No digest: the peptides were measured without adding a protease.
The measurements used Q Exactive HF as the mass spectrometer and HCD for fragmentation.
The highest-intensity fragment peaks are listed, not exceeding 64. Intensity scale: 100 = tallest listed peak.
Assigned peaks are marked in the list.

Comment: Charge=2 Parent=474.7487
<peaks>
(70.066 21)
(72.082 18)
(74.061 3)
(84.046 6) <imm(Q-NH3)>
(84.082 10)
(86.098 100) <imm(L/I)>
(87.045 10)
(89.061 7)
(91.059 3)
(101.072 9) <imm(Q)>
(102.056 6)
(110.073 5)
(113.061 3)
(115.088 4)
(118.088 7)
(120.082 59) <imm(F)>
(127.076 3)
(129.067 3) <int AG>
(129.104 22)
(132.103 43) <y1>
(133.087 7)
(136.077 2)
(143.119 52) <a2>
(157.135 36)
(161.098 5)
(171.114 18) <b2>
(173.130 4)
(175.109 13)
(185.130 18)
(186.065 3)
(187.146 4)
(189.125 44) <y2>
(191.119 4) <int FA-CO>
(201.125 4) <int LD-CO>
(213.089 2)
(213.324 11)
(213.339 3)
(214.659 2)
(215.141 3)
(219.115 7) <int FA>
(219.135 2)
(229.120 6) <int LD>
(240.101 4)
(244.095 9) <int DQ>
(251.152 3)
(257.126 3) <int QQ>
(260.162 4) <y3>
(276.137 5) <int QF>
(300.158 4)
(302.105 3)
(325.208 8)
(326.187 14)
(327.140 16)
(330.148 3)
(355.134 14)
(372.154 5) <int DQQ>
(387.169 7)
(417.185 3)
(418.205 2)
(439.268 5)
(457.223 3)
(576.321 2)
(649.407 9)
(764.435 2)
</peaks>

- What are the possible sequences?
  GLDQQFAGL
Confidence: highly likely, 95%
Likely co-fragmented peptide: ALDPIIHGL [z=2] - b2 185.130, b3 300.158, y3 326.187, y4 439.268, y6 649.407, y7 764.435